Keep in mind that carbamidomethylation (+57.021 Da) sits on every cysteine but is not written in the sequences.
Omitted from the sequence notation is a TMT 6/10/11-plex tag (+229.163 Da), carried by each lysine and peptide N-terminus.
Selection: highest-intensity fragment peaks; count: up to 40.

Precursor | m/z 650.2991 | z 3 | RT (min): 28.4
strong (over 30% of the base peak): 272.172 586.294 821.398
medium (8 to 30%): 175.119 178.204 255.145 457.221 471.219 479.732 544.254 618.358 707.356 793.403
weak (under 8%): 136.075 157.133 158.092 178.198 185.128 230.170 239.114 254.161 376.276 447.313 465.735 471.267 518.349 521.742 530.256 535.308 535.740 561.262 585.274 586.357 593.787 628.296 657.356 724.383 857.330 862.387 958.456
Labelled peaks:
m/z 158.092: y1-NH3+
m/z 175.119: y1+
m/z 230.170: whole tag
m/z 254.161: y2-H2O+
m/z 255.145: y2-NH3+
m/z 272.172: y2+
m/z 471.219: b7-NH3++
m/z 479.732: b7++
m/z 535.308: b3+
m/z 535.740: b8-NH3++
m/z 544.254: b8++
m/z 561.262: y5+
m/z 585.274: b9-NH3++
m/z 593.787: b9++
m/z 628.296: b10-H2O++
m/z 707.356: b5+
m/z 793.403: a6+
m/z 821.398: b6+
m/z 862.387: y8+
m/z 958.456: b7+
Leading candidate: GTFDGNHEVSN[Deamidated]SSDPR
Chance of being right: 0.95
Could also be: none
Mods: deamidation on N11; Mass error: -0.3 ppm; Explained intensity: 65%; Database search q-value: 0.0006; Precursor neutral mass: 1947.875 Da

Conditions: The analysed material came from Mus musculus. Recorded for this sample: run type: fraction series; material: liver; genotype: Hlcs floxed; time: 24 h fasted; tmt mix: eGFP-injected control and iCre-injected Hlcs liver knockout; fraction: 3. Enzyme used for proteolysis: trypsin. Instrument: Orbitrap Fusion Lumos (fragmentation by HCD).